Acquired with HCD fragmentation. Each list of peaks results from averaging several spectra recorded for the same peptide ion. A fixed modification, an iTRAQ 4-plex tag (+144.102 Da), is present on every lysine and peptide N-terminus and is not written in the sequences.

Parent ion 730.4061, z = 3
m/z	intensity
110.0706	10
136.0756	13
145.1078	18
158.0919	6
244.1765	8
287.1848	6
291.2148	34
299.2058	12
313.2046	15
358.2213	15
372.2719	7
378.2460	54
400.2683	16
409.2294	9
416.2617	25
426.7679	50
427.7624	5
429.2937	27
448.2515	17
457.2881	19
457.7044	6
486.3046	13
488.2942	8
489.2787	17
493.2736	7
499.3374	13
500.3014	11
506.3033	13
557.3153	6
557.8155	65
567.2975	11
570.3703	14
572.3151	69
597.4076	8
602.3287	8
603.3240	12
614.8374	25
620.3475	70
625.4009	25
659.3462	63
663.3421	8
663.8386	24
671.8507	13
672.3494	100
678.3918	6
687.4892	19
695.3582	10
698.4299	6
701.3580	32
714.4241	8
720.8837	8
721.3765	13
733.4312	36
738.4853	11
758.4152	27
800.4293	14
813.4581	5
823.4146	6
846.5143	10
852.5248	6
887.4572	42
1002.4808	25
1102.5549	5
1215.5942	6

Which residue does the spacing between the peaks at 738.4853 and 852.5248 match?
gap=114.0395; residue=asparagine (N); residue mass=114.0429

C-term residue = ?
Lysine, symbol K.

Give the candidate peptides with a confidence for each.
KAHLNFDNDLLNQSK
How sure: 0.99

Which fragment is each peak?
imm H 110.07
cleaved tag 145.11
y1 291.21
b3^2+ 313.20
y2 378.25
b5^2+ 426.77
y3-H2O 488.29
y3-NH3 489.28
b6^2+ 500.30
y3 506.30
b7^2+ 557.82
a3 597.41
y4-H2O 602.33
y4-NH3 603.32
b8^2+ 614.84
y4 620.35
b3 625.40
b9-H2O^2+ 663.34
b9-NH3^2+ 663.84
b9^2+ 672.35
y5 733.43
b4 738.49
y6 846.51
b5 852.52

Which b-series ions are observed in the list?
b3, b4, b5, b6, b7, b8 and b9.